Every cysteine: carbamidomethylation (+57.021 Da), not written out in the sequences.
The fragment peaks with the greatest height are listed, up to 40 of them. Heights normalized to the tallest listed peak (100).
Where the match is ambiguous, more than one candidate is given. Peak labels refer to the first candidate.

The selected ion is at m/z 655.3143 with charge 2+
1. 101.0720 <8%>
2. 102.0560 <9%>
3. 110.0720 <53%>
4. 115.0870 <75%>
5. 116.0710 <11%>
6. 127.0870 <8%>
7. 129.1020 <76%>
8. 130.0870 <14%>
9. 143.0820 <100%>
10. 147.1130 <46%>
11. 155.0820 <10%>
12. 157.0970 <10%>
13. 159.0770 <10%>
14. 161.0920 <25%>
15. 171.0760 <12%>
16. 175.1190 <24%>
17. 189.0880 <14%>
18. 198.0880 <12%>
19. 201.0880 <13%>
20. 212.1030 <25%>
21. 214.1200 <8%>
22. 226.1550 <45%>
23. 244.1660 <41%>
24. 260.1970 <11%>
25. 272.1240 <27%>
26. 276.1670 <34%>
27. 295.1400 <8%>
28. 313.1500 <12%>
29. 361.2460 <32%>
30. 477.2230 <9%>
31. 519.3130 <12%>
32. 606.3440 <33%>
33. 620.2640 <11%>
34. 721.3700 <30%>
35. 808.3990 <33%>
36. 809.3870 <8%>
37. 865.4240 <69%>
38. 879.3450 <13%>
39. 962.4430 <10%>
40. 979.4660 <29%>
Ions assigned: b2 = 143.08; y1-H2O = 129.10; a2 = 115.09; y9 = 865.42; y1 = 147.11; y8 = 808.40; y6 = 606.34; y3 = 361.25; y7 = 721.37; y10 = 979.47; b3-H2O = 212.10; int ST-CO = 161.09; y1-NH3 = 130.09; int ST = 189.09; int ST-H2O = 171.08; b4-H2O = 313.15; y5 = 519.31; y2 = 260.20; y10-NH3 = 962.44; int AS = 159.08
Proposed sequence: AASTNGSDSSATLK
Estimated probability: 0.99
Modified residues: none
Calculated mass: 1308.6157 Da
Explained intensity: 65%
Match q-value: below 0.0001
Order not shown by the fragments: S3-T4, S10-A11

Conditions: Biological source: Neurospora crassa. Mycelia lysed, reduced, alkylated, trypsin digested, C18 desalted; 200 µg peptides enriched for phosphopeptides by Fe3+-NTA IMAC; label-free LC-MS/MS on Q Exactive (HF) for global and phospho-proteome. The sample: strain: FGSC 2489; genotype: wild type; medium: Vogel's salts, pre-grown on 2% sucrose; treatment: D-galacturonic acid + L-rhamnose; dose: 1 mM each; time: 2 minute. Proteins were digested with trypsin.